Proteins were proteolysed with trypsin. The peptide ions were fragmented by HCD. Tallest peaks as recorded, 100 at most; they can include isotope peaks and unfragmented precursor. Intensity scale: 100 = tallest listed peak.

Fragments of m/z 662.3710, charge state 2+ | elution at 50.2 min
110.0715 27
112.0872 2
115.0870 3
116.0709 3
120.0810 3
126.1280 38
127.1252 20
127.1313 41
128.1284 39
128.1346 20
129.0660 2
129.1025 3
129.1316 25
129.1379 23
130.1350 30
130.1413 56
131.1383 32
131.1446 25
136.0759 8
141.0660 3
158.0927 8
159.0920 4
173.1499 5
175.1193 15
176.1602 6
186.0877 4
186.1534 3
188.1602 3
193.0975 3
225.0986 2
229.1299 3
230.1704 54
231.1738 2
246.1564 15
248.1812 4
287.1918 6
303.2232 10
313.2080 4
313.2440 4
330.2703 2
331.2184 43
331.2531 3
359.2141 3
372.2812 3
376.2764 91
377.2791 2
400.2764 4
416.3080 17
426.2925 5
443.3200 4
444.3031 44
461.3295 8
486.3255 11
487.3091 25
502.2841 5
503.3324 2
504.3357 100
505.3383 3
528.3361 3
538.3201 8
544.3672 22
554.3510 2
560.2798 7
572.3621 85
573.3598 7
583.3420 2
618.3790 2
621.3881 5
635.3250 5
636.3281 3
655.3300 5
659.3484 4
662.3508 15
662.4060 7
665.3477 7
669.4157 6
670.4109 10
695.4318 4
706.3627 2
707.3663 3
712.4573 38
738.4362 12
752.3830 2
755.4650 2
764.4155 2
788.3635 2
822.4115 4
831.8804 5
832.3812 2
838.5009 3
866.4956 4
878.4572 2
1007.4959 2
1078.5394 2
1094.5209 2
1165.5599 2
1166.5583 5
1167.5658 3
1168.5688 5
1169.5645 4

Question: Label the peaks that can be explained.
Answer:
- tag reporter, 126.1280
- tag reporter, 127.1252
- tag reporter, 127.1313
- tag reporter, 128.1284
- tag reporter, 128.1346
- tag reporter, 129.1316
- tag reporter, 129.1379
- tag reporter, 130.1350
- tag reporter, 130.1413
- tag reporter, 131.1383
- tag reporter, 131.1446
- intact tag, 230.1704
- intact tag 13C, 231.1738
- a1, 303.2232
- b1, 331.2184
- y1, 376.2764
- y1 13C, 377.2791
- a2, 416.3080
- b2-H2O, 426.2925
- b2, 444.3031
- y2-H2O, 486.3255
- y2-NH3, 487.3091
- y2, 504.3357
- y2 13C, 505.3383
- a3, 544.3672
- b3-H2O, 554.3510
- b3, 572.3621
- y3, 655.3300
- b4, 669.4157
- y4, 752.3830

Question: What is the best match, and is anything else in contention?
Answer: [TMT6plex]-TIQPC[Trioxidation]QK[TMT6plex] 90%